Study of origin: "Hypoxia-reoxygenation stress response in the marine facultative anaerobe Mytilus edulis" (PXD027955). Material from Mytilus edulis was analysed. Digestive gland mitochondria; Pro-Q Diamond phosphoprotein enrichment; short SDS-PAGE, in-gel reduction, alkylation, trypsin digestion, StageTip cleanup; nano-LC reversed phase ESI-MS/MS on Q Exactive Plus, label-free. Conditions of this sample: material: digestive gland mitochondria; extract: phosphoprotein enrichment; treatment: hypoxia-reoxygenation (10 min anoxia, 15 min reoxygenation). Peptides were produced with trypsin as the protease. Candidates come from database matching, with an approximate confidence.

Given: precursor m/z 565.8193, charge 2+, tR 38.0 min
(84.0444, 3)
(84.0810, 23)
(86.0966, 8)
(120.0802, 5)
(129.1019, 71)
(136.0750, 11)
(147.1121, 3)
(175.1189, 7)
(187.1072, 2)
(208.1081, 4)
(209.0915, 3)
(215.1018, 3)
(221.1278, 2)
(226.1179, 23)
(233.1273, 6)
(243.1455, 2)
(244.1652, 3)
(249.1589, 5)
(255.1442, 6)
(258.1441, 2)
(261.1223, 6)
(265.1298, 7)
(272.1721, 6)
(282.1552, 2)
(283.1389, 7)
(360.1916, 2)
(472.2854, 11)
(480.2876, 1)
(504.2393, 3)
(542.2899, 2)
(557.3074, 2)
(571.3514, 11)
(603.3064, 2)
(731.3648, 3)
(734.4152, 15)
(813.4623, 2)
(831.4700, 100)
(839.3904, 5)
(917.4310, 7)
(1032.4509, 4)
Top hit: GNKPYVSLPR
Conf.: 99%
Modified residues: none | Theoretical neutral mass: 1129.6244 Da | Error: -0.3 ppm | Bonds covered: 7 of 9 | Observed mass: 1129.624 Da | Order taken from the database: G1-N2, S7-L8
Explained peaks:
ion	m/z
y7	831.4700
imm(K-NH3)	84.0810
y6	734.4152
y5	571.3514
imm(Y)	136.0750
y4	472.2854
imm(L/I)	86.0966
b3-NH3	283.1389
y1	175.1189
int(PY)	261.1223
int(PY-CO)	233.1273
y2-NH3	255.1442
y2	272.1721
parent-NH3²⁺	557.3074
int(VS)	187.1072
int(PYV)	360.1916
b3-H2O	282.1552
y7-H2O	813.4623
int(NK)	243.1455
y8²⁺	480.2876